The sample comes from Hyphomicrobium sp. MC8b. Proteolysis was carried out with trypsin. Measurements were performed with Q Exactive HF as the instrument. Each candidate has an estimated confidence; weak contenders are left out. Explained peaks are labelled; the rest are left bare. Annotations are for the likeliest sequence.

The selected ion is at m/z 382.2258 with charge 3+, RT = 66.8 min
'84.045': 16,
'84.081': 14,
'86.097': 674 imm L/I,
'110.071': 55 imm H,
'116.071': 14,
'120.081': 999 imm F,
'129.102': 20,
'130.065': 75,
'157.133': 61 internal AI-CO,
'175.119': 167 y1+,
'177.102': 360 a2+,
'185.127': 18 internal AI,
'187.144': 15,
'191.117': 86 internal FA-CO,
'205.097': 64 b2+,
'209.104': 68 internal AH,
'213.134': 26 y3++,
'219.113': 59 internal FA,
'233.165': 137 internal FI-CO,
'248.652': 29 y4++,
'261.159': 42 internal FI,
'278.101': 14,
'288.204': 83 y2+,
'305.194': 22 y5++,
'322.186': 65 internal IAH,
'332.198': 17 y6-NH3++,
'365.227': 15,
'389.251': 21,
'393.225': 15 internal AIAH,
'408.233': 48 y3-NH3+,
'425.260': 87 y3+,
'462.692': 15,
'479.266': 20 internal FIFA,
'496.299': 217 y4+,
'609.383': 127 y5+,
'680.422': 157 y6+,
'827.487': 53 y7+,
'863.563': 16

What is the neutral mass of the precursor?
1143.656 Da; that is (m/z − 1.00728) times 3.

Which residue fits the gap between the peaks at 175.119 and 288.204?
It works out to 113.085, which fits leucine or isoleucine (L/I) (residue mass 113.084).

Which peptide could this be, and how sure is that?
GFIFAIAHIR [99%]

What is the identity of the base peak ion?
The peak at m/z 120.081 comes from imm F, that is, the immonium ion of phenylalanine.

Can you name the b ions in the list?
b2.

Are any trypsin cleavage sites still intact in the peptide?
None were missed.